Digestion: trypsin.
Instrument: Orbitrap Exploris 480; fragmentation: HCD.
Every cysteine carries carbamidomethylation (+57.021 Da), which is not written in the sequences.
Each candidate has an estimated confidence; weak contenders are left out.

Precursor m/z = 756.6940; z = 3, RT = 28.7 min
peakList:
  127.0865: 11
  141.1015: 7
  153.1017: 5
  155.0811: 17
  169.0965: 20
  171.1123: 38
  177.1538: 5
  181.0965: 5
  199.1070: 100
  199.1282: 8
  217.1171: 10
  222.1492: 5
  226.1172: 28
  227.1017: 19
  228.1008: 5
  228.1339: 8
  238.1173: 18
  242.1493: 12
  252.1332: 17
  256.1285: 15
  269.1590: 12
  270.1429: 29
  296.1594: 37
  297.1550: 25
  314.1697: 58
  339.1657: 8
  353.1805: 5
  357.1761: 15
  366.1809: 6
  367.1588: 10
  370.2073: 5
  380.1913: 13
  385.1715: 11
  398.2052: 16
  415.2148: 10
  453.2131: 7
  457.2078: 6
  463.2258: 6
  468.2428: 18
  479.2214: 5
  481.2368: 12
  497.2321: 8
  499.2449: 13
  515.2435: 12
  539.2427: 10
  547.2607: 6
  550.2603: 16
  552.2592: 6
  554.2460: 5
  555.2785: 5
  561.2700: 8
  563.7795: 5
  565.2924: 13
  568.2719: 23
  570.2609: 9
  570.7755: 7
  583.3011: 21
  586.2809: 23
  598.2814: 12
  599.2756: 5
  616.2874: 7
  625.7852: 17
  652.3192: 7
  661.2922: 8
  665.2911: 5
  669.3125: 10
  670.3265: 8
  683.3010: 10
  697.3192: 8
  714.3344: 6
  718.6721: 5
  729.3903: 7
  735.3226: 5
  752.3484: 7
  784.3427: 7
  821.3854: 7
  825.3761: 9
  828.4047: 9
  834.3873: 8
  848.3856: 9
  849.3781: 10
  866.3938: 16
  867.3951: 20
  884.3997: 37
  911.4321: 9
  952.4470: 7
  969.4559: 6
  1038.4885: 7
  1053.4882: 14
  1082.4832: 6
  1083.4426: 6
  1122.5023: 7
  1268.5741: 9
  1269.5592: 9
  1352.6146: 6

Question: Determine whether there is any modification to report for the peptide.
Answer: None to report.

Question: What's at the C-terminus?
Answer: P, that is, proline.

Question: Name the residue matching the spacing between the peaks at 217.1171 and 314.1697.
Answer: The spacing of 97.0526 matches proline (P), whose residue mass is 97.0528.

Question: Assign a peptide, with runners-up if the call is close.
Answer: GPAATTSPSNPGTEATGTSPATPTP, 99%

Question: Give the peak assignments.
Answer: 199.11: y2-H2O | 314.17: y3 | 884.40: b10 | 296.16: y3-H2O | 270.14: int(PAT) | 226.12: b3 | 297.16: b4 | 568.27: b7-H2O | 586.28: b7 | 583.30: y6 | 169.10: int(PA) | 867.40: b10-NH3 | 468.24: y5-H2O | 238.12: int(PGT-H2O) | 155.08: b2 | 252.13: int(PAT-H2O) | 398.21: b5 | 866.39: b10-H2O | 256.13: int(PGT) | 357.18: int(TSPA) | 565.29: y6-H2O | 380.19: b5-H2O | 499.24: b6 | 269.16: a4 | 481.24: b6-H2O | 127.09: a2 | 385.17: int(PGTE) | 217.12: y2 | 415.21: y4 | 828.40: y9 | 1268.57: b14 | 911.43: y10-H2O | 652.32: y7-H2O | 752.35: b9-H2O | 141.10: int(PA-CO) | 1122.50: b13-NH3 | 1038.49: b12 | 370.21: a5